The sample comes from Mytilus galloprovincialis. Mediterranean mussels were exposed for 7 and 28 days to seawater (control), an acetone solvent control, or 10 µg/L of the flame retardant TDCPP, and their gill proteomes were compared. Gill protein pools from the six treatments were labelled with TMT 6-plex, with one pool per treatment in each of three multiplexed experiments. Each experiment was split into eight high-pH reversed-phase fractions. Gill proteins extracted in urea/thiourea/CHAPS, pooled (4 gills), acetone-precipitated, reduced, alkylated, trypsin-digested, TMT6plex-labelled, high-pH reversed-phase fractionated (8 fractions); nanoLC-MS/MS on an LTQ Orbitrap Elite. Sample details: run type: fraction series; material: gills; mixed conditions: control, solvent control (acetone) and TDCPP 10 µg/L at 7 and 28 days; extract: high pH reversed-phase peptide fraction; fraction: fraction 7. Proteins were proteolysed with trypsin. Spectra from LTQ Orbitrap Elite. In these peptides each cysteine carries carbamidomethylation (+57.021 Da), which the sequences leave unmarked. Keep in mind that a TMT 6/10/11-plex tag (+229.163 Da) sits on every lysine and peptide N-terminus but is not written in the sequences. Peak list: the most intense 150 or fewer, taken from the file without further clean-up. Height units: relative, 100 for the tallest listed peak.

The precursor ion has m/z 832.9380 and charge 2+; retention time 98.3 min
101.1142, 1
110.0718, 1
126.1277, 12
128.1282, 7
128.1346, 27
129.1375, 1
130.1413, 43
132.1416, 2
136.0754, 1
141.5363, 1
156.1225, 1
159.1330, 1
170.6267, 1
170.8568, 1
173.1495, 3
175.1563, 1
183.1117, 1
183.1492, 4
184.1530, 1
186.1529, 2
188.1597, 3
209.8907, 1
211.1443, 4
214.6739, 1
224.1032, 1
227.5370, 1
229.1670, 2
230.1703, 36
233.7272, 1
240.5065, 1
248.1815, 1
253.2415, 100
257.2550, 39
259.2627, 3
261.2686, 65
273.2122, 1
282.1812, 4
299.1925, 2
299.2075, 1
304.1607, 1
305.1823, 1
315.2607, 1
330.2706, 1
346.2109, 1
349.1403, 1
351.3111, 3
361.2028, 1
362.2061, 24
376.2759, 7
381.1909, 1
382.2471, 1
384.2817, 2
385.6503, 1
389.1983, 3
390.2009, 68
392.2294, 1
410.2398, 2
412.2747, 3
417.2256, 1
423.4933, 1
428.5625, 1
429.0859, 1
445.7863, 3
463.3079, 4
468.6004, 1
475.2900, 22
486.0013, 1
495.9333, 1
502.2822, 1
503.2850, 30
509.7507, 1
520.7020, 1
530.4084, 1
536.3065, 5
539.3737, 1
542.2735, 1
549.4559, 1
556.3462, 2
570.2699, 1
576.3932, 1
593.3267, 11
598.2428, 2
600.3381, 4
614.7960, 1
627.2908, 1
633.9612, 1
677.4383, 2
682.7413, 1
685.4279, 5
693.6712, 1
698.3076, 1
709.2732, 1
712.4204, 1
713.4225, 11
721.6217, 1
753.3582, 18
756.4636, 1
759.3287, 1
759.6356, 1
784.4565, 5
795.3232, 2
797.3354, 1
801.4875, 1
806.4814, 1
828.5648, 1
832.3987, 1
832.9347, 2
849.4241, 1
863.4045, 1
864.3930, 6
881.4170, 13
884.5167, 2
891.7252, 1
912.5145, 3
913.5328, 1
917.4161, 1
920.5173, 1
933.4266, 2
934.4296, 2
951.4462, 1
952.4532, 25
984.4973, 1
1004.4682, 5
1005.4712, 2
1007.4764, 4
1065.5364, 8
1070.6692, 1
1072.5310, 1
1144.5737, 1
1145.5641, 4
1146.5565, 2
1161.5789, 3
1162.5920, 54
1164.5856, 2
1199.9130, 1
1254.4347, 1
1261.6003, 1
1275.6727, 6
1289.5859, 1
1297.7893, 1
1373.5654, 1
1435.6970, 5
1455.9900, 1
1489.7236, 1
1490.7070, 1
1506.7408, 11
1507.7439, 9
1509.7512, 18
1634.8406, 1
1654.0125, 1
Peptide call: CIPIAQCGCK - high, 99%
PTMs: only the fixed ones
Formula: C64[13C]8H123N17[15N]2O19S3
Precursor mass error: +0.0 ppm
Matched intensity: 55%
Cleavages seen: 9 of 9
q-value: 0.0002
Measured neutral mass: 1663.861 Da
Assigned peaks: 126.1277 reporter ion, 128.1282 reporter ion, 128.1346 reporter ion, 129.1375 reporter ion, 130.1413 reporter ion, 183.1492 int IP-CO, 184.1530 int IP-CO M+1, 211.1443 int IP, 230.1703 whole tag, 282.1812 int PIA, 362.2061 a1, 376.2759 y1, 390.2009 b1, 410.2398 int PIAQ, 475.2900 a2, 503.2850 b2, 536.3065 y2, 570.2699 int PIAQC, 593.3267 y3, 600.3381 b3, 627.2908 int PIAQCG, 685.4279 a4, 713.4225 b4, 753.3582 y4, 756.4636 a5, 784.4565 b5, 832.9347 prec 2+, 864.3930 y5-NH3, 881.4170 y5, 884.5167 a6, 912.5145 b6, 952.4532 y6, 1065.5364 y7, 1145.5641 y8-NH3, 1162.5920 y8, 1275.6727 y9